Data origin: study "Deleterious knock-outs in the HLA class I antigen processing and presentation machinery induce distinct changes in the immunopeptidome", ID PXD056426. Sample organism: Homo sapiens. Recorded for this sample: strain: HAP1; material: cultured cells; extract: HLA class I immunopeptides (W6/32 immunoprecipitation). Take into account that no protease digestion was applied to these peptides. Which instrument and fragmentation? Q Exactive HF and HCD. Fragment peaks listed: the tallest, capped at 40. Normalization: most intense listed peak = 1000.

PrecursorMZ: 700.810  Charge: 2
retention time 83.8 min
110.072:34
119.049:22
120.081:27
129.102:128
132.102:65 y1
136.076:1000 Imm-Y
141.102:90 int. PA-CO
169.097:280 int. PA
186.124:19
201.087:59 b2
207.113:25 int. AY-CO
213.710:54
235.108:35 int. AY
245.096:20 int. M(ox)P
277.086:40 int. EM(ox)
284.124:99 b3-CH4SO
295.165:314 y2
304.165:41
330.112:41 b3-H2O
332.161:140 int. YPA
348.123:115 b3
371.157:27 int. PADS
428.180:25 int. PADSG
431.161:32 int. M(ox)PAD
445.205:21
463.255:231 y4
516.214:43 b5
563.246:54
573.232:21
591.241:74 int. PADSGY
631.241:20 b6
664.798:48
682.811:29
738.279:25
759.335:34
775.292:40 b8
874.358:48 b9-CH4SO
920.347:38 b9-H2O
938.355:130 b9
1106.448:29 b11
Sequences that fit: {"AEM(ox)PADSGYPAYL": "99%"}
Modified residues: oxidation on M3
Monoisotopic mass: 1399.5966 Da
Matched intensity: 85%
Organism: Homo sapiens
Precursor neutral mass: 1399.605 Da
Order not fixed by the main ion series: A1-E2, P4-A5, S7-G8, P10-A11